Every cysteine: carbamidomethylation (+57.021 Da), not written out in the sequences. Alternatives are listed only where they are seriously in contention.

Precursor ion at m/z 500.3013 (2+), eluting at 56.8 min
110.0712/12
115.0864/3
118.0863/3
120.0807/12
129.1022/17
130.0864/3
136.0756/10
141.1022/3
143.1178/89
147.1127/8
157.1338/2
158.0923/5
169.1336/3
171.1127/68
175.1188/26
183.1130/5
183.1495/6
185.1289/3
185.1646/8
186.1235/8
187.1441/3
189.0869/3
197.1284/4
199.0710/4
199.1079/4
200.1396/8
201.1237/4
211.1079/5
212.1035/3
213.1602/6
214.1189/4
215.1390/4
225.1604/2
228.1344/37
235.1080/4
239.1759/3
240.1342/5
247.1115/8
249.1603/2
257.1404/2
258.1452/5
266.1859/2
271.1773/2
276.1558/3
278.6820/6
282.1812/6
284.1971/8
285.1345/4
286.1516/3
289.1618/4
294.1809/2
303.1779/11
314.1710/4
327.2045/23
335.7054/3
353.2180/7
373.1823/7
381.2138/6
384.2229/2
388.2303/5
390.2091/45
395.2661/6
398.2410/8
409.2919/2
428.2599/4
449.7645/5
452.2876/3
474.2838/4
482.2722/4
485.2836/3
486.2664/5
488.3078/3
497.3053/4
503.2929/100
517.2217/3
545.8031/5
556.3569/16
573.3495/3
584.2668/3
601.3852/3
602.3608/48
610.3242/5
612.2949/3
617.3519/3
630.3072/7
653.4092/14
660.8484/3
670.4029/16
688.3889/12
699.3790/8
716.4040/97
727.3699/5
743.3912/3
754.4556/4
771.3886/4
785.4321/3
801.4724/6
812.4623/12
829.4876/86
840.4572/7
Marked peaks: 143.1178: a2, 158.0923: y1-NH3, 171.1127: b2, 175.1188: y1, 183.1130: int(LS-H2O), 185.1646: int(VL-CO), 186.1235: int(NV-CO), 200.1396: int(LN-CO), 201.1237: int(LS), 213.1602: int(VL), 214.1189: int(NV), 228.1344: int(LN), 240.1342: int(LSG-H2O), 258.1452: int(LSG), 266.1859: b3-H2O, 284.1971: b3, 286.1516: y3-NH3, 303.1779: y3, 327.2045: int(VLN), 373.1823: y4-NH3, 381.2138: b4-NH3, 390.2091: y4, 398.2410: b4, 485.2836: y5-H2O, 486.2664: y5-NH3, 497.3053: b5, 503.2929: y5, 602.3608: y6, 699.3790: y7-NH3, 716.4040: y7, 812.4623: y8-NH3, 829.4876: y8
Peptide candidates:
* AVLNVLSGAR (prob. 0.99)
Modified residues: none
Theoretical neutral mass: 998.5873 Da
Backbone bonds with an ion: 7 of 9
Termini: one end was not made by the enzyme
Order not fixed by the main ion series: A1-V2, G8-A9

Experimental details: Digestion enzyme: trypsin. MS2 spectra: HCD, acquired on Orbitrap Exploris 480.